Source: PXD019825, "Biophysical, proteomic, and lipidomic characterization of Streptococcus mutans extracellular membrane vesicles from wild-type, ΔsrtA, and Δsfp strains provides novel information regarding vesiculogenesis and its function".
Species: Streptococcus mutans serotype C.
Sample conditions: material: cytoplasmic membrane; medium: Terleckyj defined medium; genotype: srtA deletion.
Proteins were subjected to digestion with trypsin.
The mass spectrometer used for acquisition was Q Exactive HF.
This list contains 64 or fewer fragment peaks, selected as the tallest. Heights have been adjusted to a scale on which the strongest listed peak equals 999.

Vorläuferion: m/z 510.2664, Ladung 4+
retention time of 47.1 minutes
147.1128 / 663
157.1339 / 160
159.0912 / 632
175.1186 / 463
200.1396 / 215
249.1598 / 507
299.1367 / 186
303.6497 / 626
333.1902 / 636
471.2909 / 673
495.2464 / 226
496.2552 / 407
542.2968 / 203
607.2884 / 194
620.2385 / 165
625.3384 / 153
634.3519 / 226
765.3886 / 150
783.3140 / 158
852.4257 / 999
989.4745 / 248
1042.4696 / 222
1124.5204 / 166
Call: IAKDNLNKVGMTEQYWK - fairly high, 90%
Mods: none; Chemical formula: C91H144N24O27S; Calculated mass: 2037.0353 Da; Matched intensity: 45%; Cleavages seen: 5 of 16; Species: Streptococcus mutans; Neutral mass: 2037.036 Da
Labelled peaks:
147.1128	y1
333.1902	y2
496.2552	y3
1042.4696	y8
542.2968	b5
607.2884	y4-NH3
1124.5204	y9-NH3
634.3519	b12-H2O(2+)
157.1339	a2
200.1396	int(AK)
159.0912	immonium W